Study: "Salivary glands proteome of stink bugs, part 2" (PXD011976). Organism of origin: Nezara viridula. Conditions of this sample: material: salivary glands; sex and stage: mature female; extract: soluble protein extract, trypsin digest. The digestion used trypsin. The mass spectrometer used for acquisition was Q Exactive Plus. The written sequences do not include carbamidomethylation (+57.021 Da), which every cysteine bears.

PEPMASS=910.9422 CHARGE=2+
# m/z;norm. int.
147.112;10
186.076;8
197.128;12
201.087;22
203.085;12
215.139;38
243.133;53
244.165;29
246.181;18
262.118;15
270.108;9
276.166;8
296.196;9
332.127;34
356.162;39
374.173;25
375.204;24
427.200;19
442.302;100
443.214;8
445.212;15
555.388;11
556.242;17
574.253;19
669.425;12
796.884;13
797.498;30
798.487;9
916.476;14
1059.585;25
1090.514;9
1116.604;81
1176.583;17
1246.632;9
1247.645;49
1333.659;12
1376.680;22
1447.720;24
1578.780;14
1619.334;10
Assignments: 147.112 = y1; 246.181 = y2; 442.302 = y4; 555.388 = y5; 669.425 = y6; 1059.585 = y10; 1116.604 = y11; 1247.645 = y12; 1376.680 = y13; 1447.720 = y14; 1578.780 = y15; 243.133 = b2; 374.173 = b3; 445.212 = b4; 574.253 = b5; 356.162 = b3-H2O; 427.200 = b4-H2O; 556.242 = b5-H2O; 215.139 = a2; 197.128 = internal PV; 201.087 = internal AE; 203.085 = internal MA; 296.196 = internal PVV; 332.127 = internal MAE
Best match: ELMAEMGFDGANLPVVK - 0.90
Chemical formula: C80H129N19O25S2; Theoretical neutral mass: 1819.8848 Da; Bonds covered: 11 of 16; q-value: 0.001; Protein match: Elongation factor Tu (NEZAVI_LOCUS9284, A0A9P0HDG0); Protein positions: 208-224; Neutral mass: 1819.870 Da; Order not shown by the fragments: E1-L2, F8-A11, P14-V15